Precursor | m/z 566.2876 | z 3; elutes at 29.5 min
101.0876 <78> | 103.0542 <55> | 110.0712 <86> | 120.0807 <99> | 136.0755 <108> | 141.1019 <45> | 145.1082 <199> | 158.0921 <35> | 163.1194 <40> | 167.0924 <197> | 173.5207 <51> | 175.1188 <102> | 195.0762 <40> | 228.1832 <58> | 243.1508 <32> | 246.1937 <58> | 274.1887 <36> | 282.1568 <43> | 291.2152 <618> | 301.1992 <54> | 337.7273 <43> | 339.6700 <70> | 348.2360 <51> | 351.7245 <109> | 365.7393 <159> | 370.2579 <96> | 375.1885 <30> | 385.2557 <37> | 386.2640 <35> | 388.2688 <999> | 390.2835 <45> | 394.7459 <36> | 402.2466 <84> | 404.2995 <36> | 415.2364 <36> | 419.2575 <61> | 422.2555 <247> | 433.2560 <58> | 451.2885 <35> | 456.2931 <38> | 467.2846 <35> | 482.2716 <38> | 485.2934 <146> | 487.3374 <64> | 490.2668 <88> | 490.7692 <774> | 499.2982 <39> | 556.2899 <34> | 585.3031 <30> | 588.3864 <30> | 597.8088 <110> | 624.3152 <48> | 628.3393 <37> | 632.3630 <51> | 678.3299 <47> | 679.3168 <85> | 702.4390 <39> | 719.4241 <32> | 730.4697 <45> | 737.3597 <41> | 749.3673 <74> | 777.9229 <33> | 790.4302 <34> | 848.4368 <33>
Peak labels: 291.2152 -> y(1), 485.2934 -> y(2), 243.1508 -> y(2)^2, 632.3630 -> y(3), 790.4302 -> y(5), 679.3168 -> b(5), 274.1887 -> y(1)-NH3, 467.2846 -> y(2)-H2O, 110.0712 -> immonium H, 120.0807 -> immonium F, 136.0755 -> immonium Y, 145.1082 -> tag ion
Leading candidate: (+144.10)-YQEGGVESAFH(+57.02)K(+144.10) (prob. 40%)
Observed mass: 1695.841 Da

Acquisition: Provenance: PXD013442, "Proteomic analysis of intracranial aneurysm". Species: Homo sapiens. Conditions of this sample: material: brain vessel tissue; groups in itraq mix: control and three intracranial aneurysm subgroups (pooled). Digestion enzyme: trypsin. Instrument and fragmentation method: LTQ Orbitrap, HCD.